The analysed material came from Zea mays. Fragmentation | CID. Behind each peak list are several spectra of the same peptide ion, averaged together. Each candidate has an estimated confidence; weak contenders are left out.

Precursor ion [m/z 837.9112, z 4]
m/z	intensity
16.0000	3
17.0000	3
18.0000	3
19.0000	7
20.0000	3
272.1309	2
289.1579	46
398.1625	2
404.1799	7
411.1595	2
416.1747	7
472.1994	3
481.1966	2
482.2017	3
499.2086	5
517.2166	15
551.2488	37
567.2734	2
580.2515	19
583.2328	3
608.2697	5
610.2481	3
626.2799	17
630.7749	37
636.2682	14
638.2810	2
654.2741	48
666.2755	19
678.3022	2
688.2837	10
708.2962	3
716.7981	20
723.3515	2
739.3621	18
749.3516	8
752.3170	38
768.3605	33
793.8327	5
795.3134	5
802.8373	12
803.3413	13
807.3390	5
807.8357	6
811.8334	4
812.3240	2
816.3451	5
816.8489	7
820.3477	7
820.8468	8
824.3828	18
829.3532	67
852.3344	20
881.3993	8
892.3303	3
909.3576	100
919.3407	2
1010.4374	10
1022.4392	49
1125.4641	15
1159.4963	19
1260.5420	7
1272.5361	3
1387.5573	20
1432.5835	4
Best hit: DVSLLTIEEGIFEVKATAGDTHLGGEDFDNR
How sure: 90%
Matched intensity: 62%; Cleavages seen: 14 of 30; Protein match: Heat shock 70 kDa protein (HSP70, P11143); Residues: 210-240; Residues whose order the peaks leave open: D1-A16, N30-R31
Peaks accounted for:
ion	m/z
y2-NH3	272.1309
y2	289.1579
y6++	398.1625
y3	404.1799
int(GDTH)	411.1595
y4	551.2488
y10++	580.2515
y11++	630.7749
y5	666.2755
y12++	688.2837
y13++	716.7981
y14++	752.3170
y15-H2O++	793.8327
y6	795.3134
y15++	802.8373
y15++ iso1	803.3413
y16-H2O++	829.3532
y7	852.3344
y8-NH3	892.3303
y8	909.3576
y9	1022.4392
y10	1159.4963
y11	1260.5420
y13	1432.5835